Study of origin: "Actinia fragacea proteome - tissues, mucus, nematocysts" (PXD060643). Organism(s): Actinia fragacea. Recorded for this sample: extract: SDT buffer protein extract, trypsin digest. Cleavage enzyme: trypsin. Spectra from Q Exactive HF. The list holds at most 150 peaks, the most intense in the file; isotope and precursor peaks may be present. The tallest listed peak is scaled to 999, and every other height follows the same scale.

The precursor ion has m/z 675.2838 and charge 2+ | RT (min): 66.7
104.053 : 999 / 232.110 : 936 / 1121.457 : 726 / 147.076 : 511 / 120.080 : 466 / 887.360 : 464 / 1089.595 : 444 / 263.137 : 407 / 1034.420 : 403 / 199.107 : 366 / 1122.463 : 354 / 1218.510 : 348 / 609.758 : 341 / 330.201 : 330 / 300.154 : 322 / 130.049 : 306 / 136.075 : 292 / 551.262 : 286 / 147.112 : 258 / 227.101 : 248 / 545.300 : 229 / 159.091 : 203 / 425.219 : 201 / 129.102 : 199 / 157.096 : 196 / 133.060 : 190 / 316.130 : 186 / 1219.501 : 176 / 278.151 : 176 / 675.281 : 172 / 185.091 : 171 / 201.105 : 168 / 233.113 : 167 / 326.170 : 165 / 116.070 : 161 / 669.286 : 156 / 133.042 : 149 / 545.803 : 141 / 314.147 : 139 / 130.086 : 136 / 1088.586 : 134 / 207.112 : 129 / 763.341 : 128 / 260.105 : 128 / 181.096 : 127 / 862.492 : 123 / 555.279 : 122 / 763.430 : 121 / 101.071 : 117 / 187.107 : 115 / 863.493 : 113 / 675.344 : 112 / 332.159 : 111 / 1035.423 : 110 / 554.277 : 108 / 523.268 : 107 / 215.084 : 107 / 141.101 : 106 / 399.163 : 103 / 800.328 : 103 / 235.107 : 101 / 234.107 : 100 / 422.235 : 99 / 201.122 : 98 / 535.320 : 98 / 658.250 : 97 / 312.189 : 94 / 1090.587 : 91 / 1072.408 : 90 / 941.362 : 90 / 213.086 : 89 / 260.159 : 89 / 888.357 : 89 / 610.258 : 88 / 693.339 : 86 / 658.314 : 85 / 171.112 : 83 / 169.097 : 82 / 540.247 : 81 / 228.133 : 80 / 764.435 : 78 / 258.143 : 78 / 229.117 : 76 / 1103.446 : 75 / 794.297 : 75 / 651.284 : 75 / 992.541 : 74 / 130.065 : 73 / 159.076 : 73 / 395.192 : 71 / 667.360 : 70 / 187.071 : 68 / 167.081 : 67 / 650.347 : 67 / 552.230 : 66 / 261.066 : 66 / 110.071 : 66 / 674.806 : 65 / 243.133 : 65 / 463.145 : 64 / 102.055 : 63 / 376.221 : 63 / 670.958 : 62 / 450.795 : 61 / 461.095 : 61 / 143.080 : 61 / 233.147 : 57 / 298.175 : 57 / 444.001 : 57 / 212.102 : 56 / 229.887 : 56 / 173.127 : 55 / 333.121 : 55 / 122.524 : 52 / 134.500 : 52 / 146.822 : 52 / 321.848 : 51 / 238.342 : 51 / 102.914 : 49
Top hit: MPSFSMEDFMK
P(correct): 99%
Mods: none
Chemical formula: C59H88N12O18S3
Calculated mass: 1348.5502 Da
Precursor mass error: +2.1 ppm
Intensity explained: 37%
Bond coverage: 10 of 10
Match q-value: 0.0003
Precursor neutral mass: 1348.553 Da
Order not shown by the fragments: none
Peaks accounted for: 147.112 y1+ | 278.151 y2+ | 425.219 y3+ | 540.247 y4+ | 669.286 y5+ | 800.328 y6+ | 887.360 y7+ | 1034.420 y8+ | 1121.457 y9+ | 1218.510 y10+ | 609.758 y10++ | 316.130 b3+ | 1072.408 b9+ | 129.102 y1-H2O+ | 130.086 y1-NH3+ | 651.284 y5-H2O+ | 1103.446 y9-H2O+ | 552.230 y9-H2O++ | 201.105 a2+ | 675.281 parent++ | 314.147 int(PSF-H2O) | 332.159 int(PSF) | 463.145 int(SMED) | 102.055 imm(E) | 104.053 imm(M) | 120.080 imm(F) | 610.258 y10++ isotope | 888.357 y7+ isotope | 1035.423 y8+ isotope | 1122.463 y9+ isotope